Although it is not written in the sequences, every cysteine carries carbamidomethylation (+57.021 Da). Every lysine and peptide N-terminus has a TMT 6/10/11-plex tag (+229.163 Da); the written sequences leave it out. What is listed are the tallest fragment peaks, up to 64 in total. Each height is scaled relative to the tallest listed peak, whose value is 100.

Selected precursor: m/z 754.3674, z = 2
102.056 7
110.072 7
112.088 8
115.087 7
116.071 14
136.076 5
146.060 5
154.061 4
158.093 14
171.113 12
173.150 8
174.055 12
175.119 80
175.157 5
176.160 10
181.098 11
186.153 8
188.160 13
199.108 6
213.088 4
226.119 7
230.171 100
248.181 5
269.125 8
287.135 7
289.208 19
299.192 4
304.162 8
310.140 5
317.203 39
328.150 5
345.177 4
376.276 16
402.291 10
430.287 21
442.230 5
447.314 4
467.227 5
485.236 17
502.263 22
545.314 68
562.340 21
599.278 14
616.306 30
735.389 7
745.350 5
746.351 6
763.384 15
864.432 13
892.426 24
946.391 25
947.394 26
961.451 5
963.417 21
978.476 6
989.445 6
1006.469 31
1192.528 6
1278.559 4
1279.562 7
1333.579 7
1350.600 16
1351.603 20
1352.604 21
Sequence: SLDW(diox)ENPTER
Conf.: high, 90%
Lower-ranked matches: none close
Modified residues: dioxidation on W4 | Formula: C61[13C]4H99N16[15N]O24 | Explained intensity: 71% | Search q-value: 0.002 | Source protein: Glycogen debranching enzyme (Agl, F8VPN4) | Residues: 64-73 | Protein's organism: Mus musculus | Precursor neutral mass: 1506.720 Da | Order taken from the database: P7-T8
Annotated peaks:
  102.056 imm E
  112.088 imm R-NH3
  158.093 y1-NH3
  171.113 internal PT-CO
  175.119 y1
  181.098 internal PT-H2O
  199.108 internal PT
  230.171 intact tag
  287.135 y2-NH3
  289.208 a1
  304.162 y2
  310.140 internal PTE-H2O
  317.203 b1
  328.150 internal PTE
  402.291 a2
  430.287 b2
  485.236 y4-NH3
  502.263 y4
  545.314 b3
  599.278 y5-NH3
  616.306 y5
  735.389 a4
  745.350 y6
  763.384 b4
  864.432 a5
  892.426 b5
  946.391 y7-NH3
  947.394 y7-NH3 isotope
  963.417 y7
  978.476 a6
  989.445 b6-NH3
  1006.469 b6

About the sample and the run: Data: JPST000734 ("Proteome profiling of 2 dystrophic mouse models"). The analysed material came from Mus musculus. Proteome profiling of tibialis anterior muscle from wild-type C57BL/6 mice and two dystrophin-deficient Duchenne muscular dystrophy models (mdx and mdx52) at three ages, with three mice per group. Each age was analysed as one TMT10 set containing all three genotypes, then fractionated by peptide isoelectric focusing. The sample: strain: C57BL/6 background; material: tibialis anterior muscle; health: mixed: healthy and Duchenne muscular dystrophy models; multiplexed genotypes: wild type, mdx, mdx52 (3 mice each); fraction: IEF fraction 25. Digestion was done with trypsin. Data were collected with HCD fragmentation on Q Exactive.